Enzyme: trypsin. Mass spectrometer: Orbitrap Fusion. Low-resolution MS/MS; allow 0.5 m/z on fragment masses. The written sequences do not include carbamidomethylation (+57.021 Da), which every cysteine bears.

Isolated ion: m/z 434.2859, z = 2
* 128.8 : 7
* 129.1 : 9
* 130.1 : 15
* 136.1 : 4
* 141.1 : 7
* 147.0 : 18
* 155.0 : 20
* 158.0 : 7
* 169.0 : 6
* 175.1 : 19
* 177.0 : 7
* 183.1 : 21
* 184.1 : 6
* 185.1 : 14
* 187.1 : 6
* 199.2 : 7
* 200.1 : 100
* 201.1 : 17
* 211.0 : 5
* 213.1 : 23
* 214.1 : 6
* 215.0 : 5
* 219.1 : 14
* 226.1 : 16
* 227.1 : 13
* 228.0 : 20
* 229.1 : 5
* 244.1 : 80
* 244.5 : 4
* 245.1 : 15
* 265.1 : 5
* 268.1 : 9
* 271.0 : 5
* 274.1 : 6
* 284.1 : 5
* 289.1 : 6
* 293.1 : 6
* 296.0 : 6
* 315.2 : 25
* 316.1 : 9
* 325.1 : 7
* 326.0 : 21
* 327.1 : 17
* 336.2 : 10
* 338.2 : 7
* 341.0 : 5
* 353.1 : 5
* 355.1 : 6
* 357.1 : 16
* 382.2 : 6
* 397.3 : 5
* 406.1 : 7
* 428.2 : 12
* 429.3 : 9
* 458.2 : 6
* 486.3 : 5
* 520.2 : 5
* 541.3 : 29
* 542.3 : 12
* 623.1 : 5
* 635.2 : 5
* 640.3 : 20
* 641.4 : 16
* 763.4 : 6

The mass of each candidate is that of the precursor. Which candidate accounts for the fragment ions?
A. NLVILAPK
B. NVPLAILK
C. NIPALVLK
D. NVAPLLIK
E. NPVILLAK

A
The b and y ion matches total 10 for A, 2 for B, 4 for C, 5 for D and 1 for E.

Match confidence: 99%
Fragment annotation: y1 (147.0); y2 (244.1); y3 (315.2); y4 (428.2); y5 (541.3); y6 (640.3); b2 (228.0); b3 (327.1); y1-H2O (129.1); y1-NH3 (130.1); y2-H2O (226.1); b2-NH3 (211.0); a2 (200.1); y5 13C (542.3)